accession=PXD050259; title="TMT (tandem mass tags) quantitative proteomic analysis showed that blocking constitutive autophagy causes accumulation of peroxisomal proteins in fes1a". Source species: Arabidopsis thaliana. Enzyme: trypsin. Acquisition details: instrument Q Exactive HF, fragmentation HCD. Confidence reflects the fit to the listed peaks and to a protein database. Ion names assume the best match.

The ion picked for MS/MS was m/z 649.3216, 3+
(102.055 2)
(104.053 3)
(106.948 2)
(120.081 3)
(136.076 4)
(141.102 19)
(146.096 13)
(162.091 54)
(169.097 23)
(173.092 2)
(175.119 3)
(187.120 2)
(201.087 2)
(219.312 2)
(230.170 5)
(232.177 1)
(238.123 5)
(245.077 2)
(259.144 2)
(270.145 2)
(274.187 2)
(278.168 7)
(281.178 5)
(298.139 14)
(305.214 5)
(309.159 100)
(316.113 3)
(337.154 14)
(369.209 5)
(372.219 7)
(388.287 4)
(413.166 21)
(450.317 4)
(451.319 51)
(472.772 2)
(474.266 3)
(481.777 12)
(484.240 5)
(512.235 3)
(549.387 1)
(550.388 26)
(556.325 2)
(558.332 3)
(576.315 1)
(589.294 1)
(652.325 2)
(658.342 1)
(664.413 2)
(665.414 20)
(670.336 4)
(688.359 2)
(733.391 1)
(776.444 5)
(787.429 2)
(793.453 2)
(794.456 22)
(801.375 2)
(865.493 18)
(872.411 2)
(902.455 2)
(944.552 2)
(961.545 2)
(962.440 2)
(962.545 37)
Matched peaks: Imm-E = 102.055 | Imm-M = 104.053 | Imm-Y = 136.076 | y1 = 175.119 | y2 = 274.187 | cleaved tag = 305.214 | y4 = 474.266 | y5 = 589.294 | b3-H2O = 652.325 | b3 = 670.336 | y6 = 688.359 | y7 = 787.429 | b4 = 801.375 | b5 = 872.411 | y8 = 902.455
Candidate peptides:
1. [+304.2071]-DYSMATADVVDAEVR | 90%
Molecular formula: C76[13C]7H133N19[15N]2O30S; Calculated monoisotopic mass: 1944.9423 Da; Mass error: +0.3 ppm; Share of listed intensity explained: 6%; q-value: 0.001; Observed mass: 1944.943 Da